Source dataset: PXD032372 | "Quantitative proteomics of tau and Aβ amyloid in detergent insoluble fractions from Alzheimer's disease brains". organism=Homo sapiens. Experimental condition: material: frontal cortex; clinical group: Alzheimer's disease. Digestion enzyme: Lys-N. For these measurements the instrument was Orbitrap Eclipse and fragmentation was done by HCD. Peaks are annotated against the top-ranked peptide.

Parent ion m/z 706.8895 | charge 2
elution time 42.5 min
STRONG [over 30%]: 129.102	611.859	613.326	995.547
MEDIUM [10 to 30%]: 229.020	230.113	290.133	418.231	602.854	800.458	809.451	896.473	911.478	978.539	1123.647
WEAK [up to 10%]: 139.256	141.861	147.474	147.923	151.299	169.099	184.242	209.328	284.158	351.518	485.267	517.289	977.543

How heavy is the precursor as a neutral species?
1411.764 Da, found by subtracting 1.00728 from the m/z and multiplying the difference by 2.

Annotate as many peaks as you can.
y3 +VGD (290.133), y4 +K (418.231), y5 +V (517.289), y8 +PVS (800.458), b5 (485.267), b6 +Q (613.326), b8 +PV (809.451), b9 +S (896.473), b10 +V (995.547), b11 +K (1123.647), b12^2 +V (611.859), y9-NH3 (911.478), b2-NH3 (169.099), b10-H2O (977.543), b10-NH3 (978.539), b12-H2O^2 (602.854), internal PVS (284.158)

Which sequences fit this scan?
KGGEIQPVSVKVGD [very strong]

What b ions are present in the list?
b5, b6, b8, b9, b10, b11 and b12.

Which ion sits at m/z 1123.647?
The identity of the m/z 1123.647 peak is b11: the first 11 residues (KGGEIQPVSVK), charge 1+.

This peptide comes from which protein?
10 kDa heat shock protein, mitochondrial (HSPE1, P61604), residues 56 to 69.

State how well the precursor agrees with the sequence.
The mass error is -1.9 ppm, as the calculated m/z is 706.8908.